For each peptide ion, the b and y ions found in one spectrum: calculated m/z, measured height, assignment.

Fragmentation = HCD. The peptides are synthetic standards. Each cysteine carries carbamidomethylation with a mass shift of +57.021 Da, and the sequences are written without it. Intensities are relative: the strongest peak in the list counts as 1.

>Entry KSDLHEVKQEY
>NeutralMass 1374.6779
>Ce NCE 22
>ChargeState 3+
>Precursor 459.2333
Product m/z|Int.|Annotation
182.081|0.42|y1
291.156|0.31|b5(2+)
311.124|0.04|y2
331.161|0.36|b3
355.677|0.26|b6(2+)
398.198|0.03|y6(2+)
405.211|0.12|b7(2+)
439.182|0.04|y3
444.245|0.30|b4
466.727|0.12|y7(2+)
469.259|0.07|b8(2+)
523.269|0.92|y8(2+)
533.288|0.17|b9(2+)
567.277|0.12|y4
580.783|0.13|y9(2+)
581.304|0.13|b5
597.809|0.49|b10(2+)
624.299|1.00|y10(2+)
666.346|0.18|y5
710.347|0.02|b6
795.388|0.23|y6
809.415|0.03|b7
937.510|0.02|b8

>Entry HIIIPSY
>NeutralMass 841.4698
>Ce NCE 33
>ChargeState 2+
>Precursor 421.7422
Product m/z|Int.|Annotation
182.081|0.62|y1
251.150|0.73|b2
269.113|0.12|y2
364.234|1.00|b3
366.166|0.14|y3
477.318|0.83|b4
661.403|0.05|b6

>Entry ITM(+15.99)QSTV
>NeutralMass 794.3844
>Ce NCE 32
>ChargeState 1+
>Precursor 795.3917
Product m/z|Int.|Annotation
215.139|0.28|b2
219.134|0.24|y2
362.174|0.76|b3
434.225|0.46|y4
490.233|1.00|b4
577.265|0.58|b5
581.260|0.49|y5
678.313|0.20|b6
682.308|0.13|y6

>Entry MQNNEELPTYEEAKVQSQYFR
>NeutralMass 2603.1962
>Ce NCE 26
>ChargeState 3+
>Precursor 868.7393
Product m/z|Int.|Annotation
175.119|0.05|y1
260.106|0.46|b2
374.149|0.10|b3
488.192|0.07|b4
528.285|0.02|y8(2+)
617.235|0.12|b5
692.846|0.02|y11(2+)
700.341|0.07|y5
746.277|0.07|b6
774.378|0.07|y12(2+)
824.902|0.02|y13(2+)
828.400|0.17|y6
859.361|0.07|b7
873.428|1.00|y14(2+)
927.468|0.17|y7
929.970|0.32|y15(2+)
994.492|0.27|y16(2+)
1059.013|0.15|y17(2+)
1116.034|0.10|y18(2+)
1173.056|0.34|y19(2+)

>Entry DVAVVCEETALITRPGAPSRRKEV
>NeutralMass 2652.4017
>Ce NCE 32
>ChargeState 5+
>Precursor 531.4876
Product m/z|Int.|Annotation
118.086|0.05|y1
188.116|0.16|y3(2+)
215.103|0.60|b2
286.140|0.54|b3
385.208|0.35|b4
451.928|0.07|y12(3+)
484.277|0.09|b5
489.623|0.26|y13(3+)
527.318|0.42|y14(3+)
548.815|0.09|y10(2+)
550.997|0.51|y15(3+)
584.680|1.00|y16(3+)
627.694|0.67|y17(3+)
644.307|0.02|b6
670.708|0.82|y18(3+)
677.389|0.04|y12(2+)
724.051|0.74|y19(3+)
733.931|0.04|y13(2+)
757.074|0.30|y20(3+)
790.473|0.04|y14(2+)
825.992|0.04|y15(2+)
876.516|0.04|y16(2+)
941.037|0.04|y17(2+)

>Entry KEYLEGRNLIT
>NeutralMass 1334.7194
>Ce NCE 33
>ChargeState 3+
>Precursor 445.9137
Product m/z|Int.|Annotation
120.066|1.00|y1
233.150|0.03|y2
258.145|0.08|b2
421.208|0.11|b3
438.732|0.08|b7(2+)
495.754|0.86|b8(2+)
534.292|0.08|b4
552.296|0.48|b9(2+)
608.838|0.02|b10(2+)
663.335|0.02|b5
673.399|0.02|y6
802.442|0.01|y7
876.457|0.01|b7
990.500|0.09|b8
1103.584|0.05|b9

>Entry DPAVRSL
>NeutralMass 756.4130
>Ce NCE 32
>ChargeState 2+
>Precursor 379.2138
Product m/z|Int.|Annotation
132.102|0.03|y1
213.087|0.12|b2
219.134|0.02|y2
270.150|0.05|b5(2+)
284.124|0.06|b3
321.700|0.27|y6(2+)
375.235|0.17|y3
474.303|0.41|y4
545.341|1.00|y5
642.393|0.08|y6

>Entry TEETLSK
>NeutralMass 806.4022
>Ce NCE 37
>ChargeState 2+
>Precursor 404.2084
Product m/z|Int.|Annotation
147.113|0.36|y1
231.098|0.43|b2
234.145|1.00|y2
347.229|0.26|y3
360.140|0.12|b3
448.277|0.22|y4
577.319|0.18|y5
706.362|0.08|y6

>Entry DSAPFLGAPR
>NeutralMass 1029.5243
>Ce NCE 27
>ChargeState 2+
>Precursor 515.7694
Product m/z|Int.|Annotation
203.066|0.06|b2
272.172|0.04|y2
274.103|0.02|b3
330.695|0.01|y6(2+)
343.209|0.03|y3
371.156|0.02|b4
379.221|1.00|y7(2+)
400.230|0.32|y4
414.740|0.13|y8(2+)
513.314|0.23|y5
631.309|0.02|b6
660.383|0.14|y6
757.436|0.63|y7
828.473|0.04|y8

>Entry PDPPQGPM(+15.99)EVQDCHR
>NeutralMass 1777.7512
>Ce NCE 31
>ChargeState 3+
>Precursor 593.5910
Product m/z|Int.|Annotation
175.119|0.07|y1
213.087|0.37|b2
236.608|0.04|y3(2+)
294.121|0.02|y4(2+)
310.140|0.05|b3
312.178|0.02|y2
358.151|0.02|y5(2+)
407.193|0.01|b4
407.685|0.08|y6(2+)
472.209|0.18|y3
535.251|0.10|b5
587.235|0.23|y4
592.273|0.08|b6
594.250|0.12|y9(2+)
622.761|0.15|y10(2+)
686.790|0.02|y11(2+)
689.325|0.02|b7
715.294|0.51|y5
735.317|0.42|y12(2+)
783.843|1.00|y13(2+)
814.362|0.12|y6
841.357|0.03|y14(2+)
943.405|0.11|y7
965.403|0.05|b9
1244.515|0.03|y10